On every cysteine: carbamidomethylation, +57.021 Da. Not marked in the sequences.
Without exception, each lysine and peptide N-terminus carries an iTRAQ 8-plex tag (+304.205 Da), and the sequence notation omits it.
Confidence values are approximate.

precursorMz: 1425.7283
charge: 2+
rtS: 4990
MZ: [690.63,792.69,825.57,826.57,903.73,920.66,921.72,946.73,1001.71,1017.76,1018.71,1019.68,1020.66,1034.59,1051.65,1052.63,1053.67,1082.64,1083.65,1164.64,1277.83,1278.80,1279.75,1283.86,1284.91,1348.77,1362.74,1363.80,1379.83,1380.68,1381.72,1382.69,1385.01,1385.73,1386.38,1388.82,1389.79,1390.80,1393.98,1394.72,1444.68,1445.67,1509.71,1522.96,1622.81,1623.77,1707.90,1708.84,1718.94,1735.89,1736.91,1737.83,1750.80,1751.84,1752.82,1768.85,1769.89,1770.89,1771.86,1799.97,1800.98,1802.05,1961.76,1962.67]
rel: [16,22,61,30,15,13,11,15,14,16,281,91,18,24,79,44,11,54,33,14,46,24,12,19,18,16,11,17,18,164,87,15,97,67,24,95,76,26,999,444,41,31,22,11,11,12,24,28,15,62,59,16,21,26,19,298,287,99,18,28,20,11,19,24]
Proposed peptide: RVFIM[Oxidation]DSCDELIPEYLNFIR
Estimated confidence: 90%
Not ruled out: nothing close
Formula: C121[13C]7H200N31[15N]O37S2 | Calculated monoisotopic mass: 2849.4399 Da | Bond coverage: 5 of 19 | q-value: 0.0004 | From protein: Heat shock protein HSP 90-beta (Hsp90ab1, P34058) | Location: 359-378 | Order not fixed by the main ion series: R1-D6, S7-D9, P13-E14, Y15-R20
Fragment ions:
- y14, 1768.85
- y14 isotope, 1769.89
- y11-H2O, 1388.82
- y8, 1051.65
- y6, 825.57
- b6, 1082.64
- y10, 1277.83
- y8 isotope, 1052.63
- b9, 1444.68
- b6 isotope, 1083.65
- b9 isotope, 1445.67
- y6 isotope, 826.57
- b12, 1799.97
- y14-NH3, 1751.84
- y8-NH3, 1034.59
- y10 isotope, 1278.80
- a4, 792.69
- y14-H2O, 1750.80
- b12 isotope, 1800.98
- y14-NH3 isotope, 1752.82

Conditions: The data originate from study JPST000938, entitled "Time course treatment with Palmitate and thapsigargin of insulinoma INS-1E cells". Sample from Rattus rattus. Experimental condition: material: INS-1E insulinoma cells; strain: INS-1E. The protease here was trypsin. Acquisition details: instrument LTQ Orbitrap Velos, fragmentation CID. Expect fragment mass errors of up to 0.5 m/z.